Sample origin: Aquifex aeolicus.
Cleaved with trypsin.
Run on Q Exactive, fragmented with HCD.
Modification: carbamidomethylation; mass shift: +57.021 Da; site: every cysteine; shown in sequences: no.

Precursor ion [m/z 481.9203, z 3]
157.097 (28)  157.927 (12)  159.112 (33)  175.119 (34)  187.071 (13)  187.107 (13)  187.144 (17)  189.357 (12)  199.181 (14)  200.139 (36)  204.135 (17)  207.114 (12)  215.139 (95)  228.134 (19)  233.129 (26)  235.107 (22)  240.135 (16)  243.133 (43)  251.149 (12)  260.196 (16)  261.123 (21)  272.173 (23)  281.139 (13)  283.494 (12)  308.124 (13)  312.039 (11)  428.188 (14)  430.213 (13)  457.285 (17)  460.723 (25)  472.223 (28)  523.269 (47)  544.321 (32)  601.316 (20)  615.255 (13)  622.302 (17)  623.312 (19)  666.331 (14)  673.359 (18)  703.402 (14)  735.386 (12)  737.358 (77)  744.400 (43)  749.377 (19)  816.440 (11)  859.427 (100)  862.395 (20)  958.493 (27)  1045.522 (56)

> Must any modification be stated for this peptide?
Negative.

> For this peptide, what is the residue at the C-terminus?
Arginine, i.e. R.

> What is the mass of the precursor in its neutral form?
Take the m/z, subtract 1.00728, multiply what remains by 3, and you get 1442.739 Da.

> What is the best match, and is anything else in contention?
IEGVSVDAESGKPR (very high)

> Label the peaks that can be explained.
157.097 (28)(GV internal)  157.927 (12)(?)  159.112 (33)(VS-CO internal)  175.119 (34)(y1+)  187.071 (13)(EG internal)  187.107 (13)(VS internal)  187.144 (17)(?)  189.357 (12)(?)  199.181 (14)(?)  200.139 (36)(?)  204.135 (17)(?)  207.114 (12)(?)  215.139 (95)(a2+)  228.134 (19)(?)  233.129 (26)(?)  235.107 (22)(?)  240.135 (16)(?)  243.133 (43)(b2+)  251.149 (12)(?)  260.196 (16)(?)  261.123 (21)(?)  272.173 (23)(y2+)  281.139 (13)(?)  283.494 (12)(?)  308.124 (13)(?)  312.039 (11)(?)  428.188 (14)(?)  430.213 (13)(y8++)  457.285 (17)(y4+)  460.723 (25)(?)  472.223 (28)(?)  523.269 (47)(y10++)  544.321 (32)(y5+)  601.316 (20)(y12++)  615.255 (13)(?)  622.302 (17)(?)  623.312 (19)(?)  666.331 (14)(?)  673.359 (18)(y6+)  703.402 (14)(?)  735.386 (12)(?)  737.358 (77)(?)  744.400 (43)(y7+)  749.377 (19)(?)  816.440 (11)(?)  859.427 (100)(y8+)  862.395 (20)(?)  958.493 (27)(y9+)  1045.522 (56)(y10+)

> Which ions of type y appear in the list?
y1, y2, y4, y5, y6, y7, y8, y9, y10 and y12.

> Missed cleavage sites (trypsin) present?
Missed sites: 0.